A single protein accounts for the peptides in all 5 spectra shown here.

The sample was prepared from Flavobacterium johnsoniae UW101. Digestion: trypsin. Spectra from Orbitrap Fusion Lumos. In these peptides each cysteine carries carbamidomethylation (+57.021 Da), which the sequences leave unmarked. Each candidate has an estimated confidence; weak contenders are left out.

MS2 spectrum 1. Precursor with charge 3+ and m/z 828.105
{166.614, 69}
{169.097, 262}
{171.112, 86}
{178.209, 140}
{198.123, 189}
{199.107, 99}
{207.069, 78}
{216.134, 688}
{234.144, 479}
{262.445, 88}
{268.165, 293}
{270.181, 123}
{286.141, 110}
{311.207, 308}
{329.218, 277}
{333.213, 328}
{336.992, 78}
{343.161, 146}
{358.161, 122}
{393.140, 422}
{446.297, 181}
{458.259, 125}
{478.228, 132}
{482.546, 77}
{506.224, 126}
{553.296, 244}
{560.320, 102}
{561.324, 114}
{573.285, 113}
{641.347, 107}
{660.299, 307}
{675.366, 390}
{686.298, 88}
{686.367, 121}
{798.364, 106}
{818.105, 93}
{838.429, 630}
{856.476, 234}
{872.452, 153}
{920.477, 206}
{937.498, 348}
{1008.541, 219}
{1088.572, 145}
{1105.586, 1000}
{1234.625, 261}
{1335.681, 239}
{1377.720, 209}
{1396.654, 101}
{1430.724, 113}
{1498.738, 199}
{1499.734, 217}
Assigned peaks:
- y2 +SK, 234.144
- y3 +V, 333.213
- y4 +I, 446.297
- y5 +D, 561.324
- y6 +N, 675.366
- y7 +Y, 838.429
- y8 +V, 937.498
- y9 +A, 1008.541
- y10 +P, 1105.586
- y10^2, 553.296
- y11 +E, 1234.625
- y12 +T, 1335.681
- y13 +Y, 1498.738
- b2 +SK, 216.134
- b3 +L, 329.218
- b4 +E, 458.259
- b5 +D, 573.285
- b6 +L, 686.367
- b8 +GL, 856.476
- b12, 1377.720
- y8-17, 920.477
- b2-18, 198.123
- b2-17, 199.107
- b3-18, 311.207
- internal PA, 169.097
- internal LG, 171.112
- internal PAV, 268.165
- internal DLG, 286.141
- internal NDI, 343.161
- internal LED, 358.161
- internal YND, 393.140
- internal YNDI, 506.224
- internal PAVYND, 660.299
- y13 iso1, 1499.734
Best match: SKLEDLGLKYTEPAVYNDIVSK
Estimated confidence: 99%

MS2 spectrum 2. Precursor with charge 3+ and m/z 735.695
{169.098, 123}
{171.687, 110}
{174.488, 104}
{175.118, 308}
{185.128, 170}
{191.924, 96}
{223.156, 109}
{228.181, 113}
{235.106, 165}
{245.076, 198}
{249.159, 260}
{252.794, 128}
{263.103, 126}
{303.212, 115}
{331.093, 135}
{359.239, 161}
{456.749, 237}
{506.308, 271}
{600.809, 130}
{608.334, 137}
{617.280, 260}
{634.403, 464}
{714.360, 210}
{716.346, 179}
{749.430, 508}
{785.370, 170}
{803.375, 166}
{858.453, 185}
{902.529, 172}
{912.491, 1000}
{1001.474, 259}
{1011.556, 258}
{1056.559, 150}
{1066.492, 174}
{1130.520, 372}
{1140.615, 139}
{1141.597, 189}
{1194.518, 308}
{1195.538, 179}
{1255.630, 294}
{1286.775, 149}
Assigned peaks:
- y1 +R, 175.118
- y3 +AL, 359.239
- y4 +F, 506.308
- y5 +K, 634.403
- y6 +D, 749.430
- y7 +Y, 912.491
- y7^2, 456.749
- y8 +V, 1011.556
- y10 +DE, 1255.630
- b5, 617.280
- b6 +V, 716.346
- b7 +S, 803.375
- b10 +FDE, 1194.518
- b7-18, 785.370
- b9-64, 1001.474
- b10-64, 1130.520
- prec-64^3, 714.360
- internal AL, 185.128
- internal SF, 235.106
- internal DE, 245.076
- internal FD, 263.103
Best match: M[+15.9949]RAQNVSFDEVYDKFALR
Estimated confidence: 99%

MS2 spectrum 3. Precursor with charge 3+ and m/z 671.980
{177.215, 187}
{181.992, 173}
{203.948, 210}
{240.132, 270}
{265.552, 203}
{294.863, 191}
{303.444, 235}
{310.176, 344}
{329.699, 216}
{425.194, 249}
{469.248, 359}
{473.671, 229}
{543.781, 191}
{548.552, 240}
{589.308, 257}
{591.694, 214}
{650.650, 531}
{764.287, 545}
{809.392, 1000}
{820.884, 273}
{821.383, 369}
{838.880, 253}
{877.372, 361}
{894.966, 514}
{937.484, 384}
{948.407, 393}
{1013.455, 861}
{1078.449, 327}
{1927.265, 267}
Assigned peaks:
- y2 +YK, 310.176
- y5 +AAH, 589.308
- y7 +GY, 809.392
- y8 +K, 937.484
- y8^2, 469.248
- y14^2, 821.383
- b6, 764.287
- b7 +I, 877.372
- b8 +A, 948.407
- b9-64, 1013.455
- prec-64^3, 650.650
Best match: SERM[+15.9949]DEIAEKGYAAHYK
Estimated confidence: 99%

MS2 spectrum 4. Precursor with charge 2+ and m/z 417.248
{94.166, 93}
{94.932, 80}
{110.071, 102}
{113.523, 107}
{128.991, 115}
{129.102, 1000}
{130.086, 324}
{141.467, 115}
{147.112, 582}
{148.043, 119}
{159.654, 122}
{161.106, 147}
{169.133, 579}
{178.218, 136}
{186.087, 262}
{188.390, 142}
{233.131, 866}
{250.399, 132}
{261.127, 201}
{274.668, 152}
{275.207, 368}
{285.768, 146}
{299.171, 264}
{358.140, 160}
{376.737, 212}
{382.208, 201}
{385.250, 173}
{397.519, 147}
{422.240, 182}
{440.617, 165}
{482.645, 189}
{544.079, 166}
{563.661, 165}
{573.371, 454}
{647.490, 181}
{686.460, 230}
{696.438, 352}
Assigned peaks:
- y1 +K, 147.112
- y2 +K, 275.207
- y5 +NAI, 573.371
- y6 +I, 686.460
- b2 +M[+15.9949]I, 261.127
- y1-18, 129.102
- y1-17, 130.086
- b3-17, 358.140
- b4-64, 382.208
- a2, 233.131
- prec-64^2, 385.250
- internal INA, 299.171
Best match: M[+15.9949]INAIKK
Estimated confidence: 95%

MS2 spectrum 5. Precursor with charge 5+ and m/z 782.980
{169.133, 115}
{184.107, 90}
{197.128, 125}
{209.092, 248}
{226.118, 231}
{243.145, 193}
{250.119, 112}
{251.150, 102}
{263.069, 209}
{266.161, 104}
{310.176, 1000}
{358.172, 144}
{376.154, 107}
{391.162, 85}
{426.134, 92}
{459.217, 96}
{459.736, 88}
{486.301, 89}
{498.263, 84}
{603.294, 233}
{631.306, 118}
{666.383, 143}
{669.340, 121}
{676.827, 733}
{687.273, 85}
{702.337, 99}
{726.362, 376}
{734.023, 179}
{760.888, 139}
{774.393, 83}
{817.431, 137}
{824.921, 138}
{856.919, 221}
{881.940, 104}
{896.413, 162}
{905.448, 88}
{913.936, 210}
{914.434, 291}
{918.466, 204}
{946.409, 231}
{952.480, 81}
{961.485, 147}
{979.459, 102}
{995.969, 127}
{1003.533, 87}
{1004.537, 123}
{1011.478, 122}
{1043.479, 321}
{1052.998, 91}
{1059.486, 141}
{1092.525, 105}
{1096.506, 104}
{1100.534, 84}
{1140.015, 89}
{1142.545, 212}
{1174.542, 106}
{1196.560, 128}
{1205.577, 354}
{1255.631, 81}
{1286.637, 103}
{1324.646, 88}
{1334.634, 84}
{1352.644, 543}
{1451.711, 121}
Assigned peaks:
- y2 +YK, 310.176
- y5 +KLD, 666.383
- y7 +HD, 918.466
- y7^2, 459.736
- y10 +GTE, 1205.577
- y10^2, 603.294
- y11 +F, 1352.644
- y11^2, 676.827
- y12 +V, 1451.711
- y12^2, 726.362
- y15^2 +DM[+15.9949]L, 913.936
- b2 +NK, 243.145
- b3 +D, 358.172
- b4 +T, 459.217
- b6 +TA, 631.306
- b7 +A, 702.337
- b9 +ED, 946.409
- b10 +I, 1059.486
- b11 +H, 1196.560
- b12 +K, 1324.646
- b14^2 +PV, 760.888
- b15^2 +I, 817.431
- b18^2 +SSN, 961.485
- b20^2 +YD, 1100.534
- b20^3, 734.023
- y11-18, 1334.634
- y13-17^2, 774.393
- y15-64^2, 881.940
- y17-18^2, 1043.479
- b2-17, 226.118
- b18-18^2, 952.480
- internal PV-28, 169.133
- internal PV, 197.128
- internal IH, 251.150
- internal DM[+15.9949], 263.069
- internal HK, 266.161
- internal DM[+15.9949]L, 376.154
- internal YDM[+15.9949], 426.134
- y15^2 iso1, 914.434
Best match: NKDTTAAEDIHKPVISSNYDM[+15.9949]LVFGTEHDKLDYK
Estimated confidence: 99%

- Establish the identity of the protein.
  (P)ppGpp synthetase I, SpoT/RelA (Fjoh_2223, A5FHR5).

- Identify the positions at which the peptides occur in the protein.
  SKLEDLGLKYTEPAVYNDIVSK (194-215), MRAQNVSFDEVYDKFALR (261-278), SERMDEIAEKGYAAHYK (343-359), NKDTTAAEDIHKPVISSNYDMLVFGTEHDKLDYK (572-605), MINAIKK (721-727).

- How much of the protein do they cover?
  Sequence coverage is 13% (98 of 740 residues).